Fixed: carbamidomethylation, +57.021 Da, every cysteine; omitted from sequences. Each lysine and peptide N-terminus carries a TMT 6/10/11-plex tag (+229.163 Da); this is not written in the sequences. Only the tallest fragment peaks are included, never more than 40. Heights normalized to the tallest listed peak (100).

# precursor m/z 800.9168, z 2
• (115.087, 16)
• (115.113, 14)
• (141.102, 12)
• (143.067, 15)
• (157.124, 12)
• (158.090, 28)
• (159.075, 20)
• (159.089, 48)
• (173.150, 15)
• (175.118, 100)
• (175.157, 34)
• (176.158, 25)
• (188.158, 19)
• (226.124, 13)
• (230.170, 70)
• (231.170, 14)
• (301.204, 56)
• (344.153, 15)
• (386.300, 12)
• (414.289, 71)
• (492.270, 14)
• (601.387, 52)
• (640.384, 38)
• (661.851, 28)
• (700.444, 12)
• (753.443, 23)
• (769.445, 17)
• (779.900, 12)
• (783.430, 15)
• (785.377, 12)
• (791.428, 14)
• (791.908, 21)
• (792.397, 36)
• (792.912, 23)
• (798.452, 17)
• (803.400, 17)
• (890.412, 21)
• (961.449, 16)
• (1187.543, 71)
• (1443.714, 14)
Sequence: ALPEASGQAWGER (0.99)
Calculated mass: 1599.8208 Da
Error: -1.1 ppm
Intensity explained: 60%
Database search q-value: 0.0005
Source protein: Uncharacterized protein (HaLaN_00599, A0A699YDY8)
Fragment matches: 158.090 is y(1)-NH3 | 159.075 is int. AS | 159.089 is W immonium | 175.118 is y(1) | 230.170 is tag ion | 301.204 is b(1) | 344.153 is y(3)-NH3 | 386.300 is a(2) | 414.289 is b(2) | 640.384 is b(4) | 785.377 is y(7)-H2O | 791.908 is p-H2O 2+ | 792.397 is p-NH3 2+ | 798.452 is b(6) | 890.412 is y(8) | 961.449 is y(9) | 1187.543 is y(11)

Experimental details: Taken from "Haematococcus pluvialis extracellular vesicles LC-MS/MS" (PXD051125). Sample details: organism: Haematococcus pluvialis; material: extracellular vesicles from culture medium; treatment: high light (350 µmol/m2/s) and sodium acetate (45 mM) stress; extract: exosome protein extraction kit, tryptic peptides; method: TMT labelling, HPLC fractionation, LC-MS/MS. Protease: trypsin.